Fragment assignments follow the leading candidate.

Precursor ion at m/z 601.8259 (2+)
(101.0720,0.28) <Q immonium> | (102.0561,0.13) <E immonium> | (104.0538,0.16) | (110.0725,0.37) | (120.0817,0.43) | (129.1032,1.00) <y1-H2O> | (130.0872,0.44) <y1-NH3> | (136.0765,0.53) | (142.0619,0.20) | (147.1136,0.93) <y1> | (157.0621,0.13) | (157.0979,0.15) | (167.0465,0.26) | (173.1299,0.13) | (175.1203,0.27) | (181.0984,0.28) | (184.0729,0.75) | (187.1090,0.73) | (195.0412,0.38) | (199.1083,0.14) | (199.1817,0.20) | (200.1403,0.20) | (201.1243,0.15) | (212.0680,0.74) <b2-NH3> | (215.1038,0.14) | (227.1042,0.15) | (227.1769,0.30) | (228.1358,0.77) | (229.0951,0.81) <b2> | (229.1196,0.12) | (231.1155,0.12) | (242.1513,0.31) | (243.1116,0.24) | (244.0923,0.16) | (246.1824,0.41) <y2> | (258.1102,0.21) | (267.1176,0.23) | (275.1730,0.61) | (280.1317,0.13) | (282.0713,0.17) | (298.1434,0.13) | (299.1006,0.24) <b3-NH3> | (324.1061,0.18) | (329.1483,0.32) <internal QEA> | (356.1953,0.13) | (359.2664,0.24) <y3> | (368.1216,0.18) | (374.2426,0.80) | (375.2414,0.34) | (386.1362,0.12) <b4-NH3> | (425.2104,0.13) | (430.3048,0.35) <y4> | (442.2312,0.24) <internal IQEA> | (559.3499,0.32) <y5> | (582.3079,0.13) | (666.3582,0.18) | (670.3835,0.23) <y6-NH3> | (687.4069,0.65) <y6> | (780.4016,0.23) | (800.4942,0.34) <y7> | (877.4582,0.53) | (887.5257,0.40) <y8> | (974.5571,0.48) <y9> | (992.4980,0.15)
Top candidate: NNSSIQEALVK (0.99)
PTMs: none
Molecular formula: C50H87N15O19
Theoretical neutral mass: 1201.6303 Da
Share of listed intensity explained: 41%
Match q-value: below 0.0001
Source protein: Mitochondrial 37S ribosomal protein MRP4 (CAALFM_C603730CA, A0A1D8PQ89)
Location: 307-317
Observed mass: 1201.637 Da
Residues whose order the peaks leave open: none

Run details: Material from Candida albicans was analysed. Digestion: trypsin. Acquisition details: instrument LTQ Orbitrap Elite, fragmentation HCD.